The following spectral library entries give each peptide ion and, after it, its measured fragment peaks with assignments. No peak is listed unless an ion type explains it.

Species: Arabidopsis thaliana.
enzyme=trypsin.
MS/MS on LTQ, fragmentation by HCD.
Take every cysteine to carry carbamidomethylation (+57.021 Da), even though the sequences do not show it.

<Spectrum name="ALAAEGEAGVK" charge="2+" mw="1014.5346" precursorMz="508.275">
<mz_array>129.102 130.086 147.113 157.133 185.128 228.133 246.181 256.164 560.305 689.346 760.383 831.420</mz_array>
<intensity_array>65.9 26.2 51.6 100.0 71.3 21.3 17.5 19.5 18.2 19.8 27.6 52.8</intensity_array>
<assignment>"y1-H2O" "y1-NH3" "y1" "a2" "b2" "internal AGV" "y2" "b3" "y6" "y7" "y8" "y9"</assignment>
</Spectrum>
Match probability: 99%